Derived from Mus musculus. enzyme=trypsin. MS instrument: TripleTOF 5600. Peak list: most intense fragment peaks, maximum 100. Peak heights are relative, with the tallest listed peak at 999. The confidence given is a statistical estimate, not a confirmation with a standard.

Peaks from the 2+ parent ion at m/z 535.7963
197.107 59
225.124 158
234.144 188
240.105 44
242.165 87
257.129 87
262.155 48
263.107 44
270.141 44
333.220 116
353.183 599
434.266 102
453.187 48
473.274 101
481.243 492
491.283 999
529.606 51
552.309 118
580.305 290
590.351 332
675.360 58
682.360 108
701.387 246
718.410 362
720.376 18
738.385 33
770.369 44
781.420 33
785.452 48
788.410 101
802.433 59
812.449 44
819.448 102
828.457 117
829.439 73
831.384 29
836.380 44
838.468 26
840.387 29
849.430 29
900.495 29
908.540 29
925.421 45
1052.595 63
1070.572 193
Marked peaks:
m/z 225.124: b2
m/z 234.144: y2
m/z 333.220: y3
m/z 353.183: b3
m/z 434.266: y4
m/z 473.274: y5-18
m/z 481.243: b4
m/z 491.283: y5
m/z 580.305: b5
m/z 590.351: y6
m/z 701.387: y7-17
m/z 718.410: y7
m/z 720.376: b7-18
m/z 738.385: b7
m/z 819.448: b8-18
m/z 828.457: y8-18
m/z 829.439: y8-17
Hits:
* [Gln->pyro-Glu]-QLQQVGTVSK (confidence 99%)
PTMs: cyclisation to pyroglutamate on the N-terminus
Calculated monoisotopic mass: 1069.5768 Da
Error: +1.2 ppm
Explained intensity: 72%
Bond coverage: 7 of 9
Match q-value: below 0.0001
Observed mass: 1069.578 Da